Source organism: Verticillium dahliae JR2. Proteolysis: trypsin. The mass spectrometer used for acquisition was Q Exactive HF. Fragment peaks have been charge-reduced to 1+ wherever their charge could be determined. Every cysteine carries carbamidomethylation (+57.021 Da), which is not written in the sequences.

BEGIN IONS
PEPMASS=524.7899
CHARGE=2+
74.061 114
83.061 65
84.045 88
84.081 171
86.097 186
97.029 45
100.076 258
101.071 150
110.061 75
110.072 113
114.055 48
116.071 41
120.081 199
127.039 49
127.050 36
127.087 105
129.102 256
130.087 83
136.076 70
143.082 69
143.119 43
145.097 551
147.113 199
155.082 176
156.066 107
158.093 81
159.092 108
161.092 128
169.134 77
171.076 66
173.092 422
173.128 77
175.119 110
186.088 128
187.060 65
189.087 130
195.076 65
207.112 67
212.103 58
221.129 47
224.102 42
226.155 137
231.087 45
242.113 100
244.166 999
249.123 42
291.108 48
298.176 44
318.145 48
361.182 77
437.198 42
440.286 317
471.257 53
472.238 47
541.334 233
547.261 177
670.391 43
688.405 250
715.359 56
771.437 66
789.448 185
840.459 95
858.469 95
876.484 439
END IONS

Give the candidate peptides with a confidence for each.
ATSTFTPVPK
Certainty: firm, 99%

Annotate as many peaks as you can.
mz,ion
74.06,imm. T
84.08,imm. K-NH3
120.08,imm. F
129.10,y(1)-H2O
130.09,y(1)-NH3
145.10,a(2)
147.11,y(1)
155.08,b(2)-H2O
161.09,internal TS-CO
171.08,internal TS-H2O
173.09,b(2)
189.09,internal TS
221.13,internal TF-CO
226.16,y(2)-H2O
242.11,b(3)-H2O
244.17,y(2)
249.12,internal TF
298.18,internal TPV
440.29,y(4)
541.33,y(5)
670.39,y(6)-H2O
688.41,y(6)
771.44,y(7)-H2O
789.45,y(7)
858.47,y(8)-H2O
876.48,y(8)

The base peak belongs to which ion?
mz=244.166; ion=y(2); description=the last 2 residues (PK), charge 1+

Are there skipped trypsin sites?
None were missed.

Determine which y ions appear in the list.
y1, y2, y4, y5, y6, y7 and y8.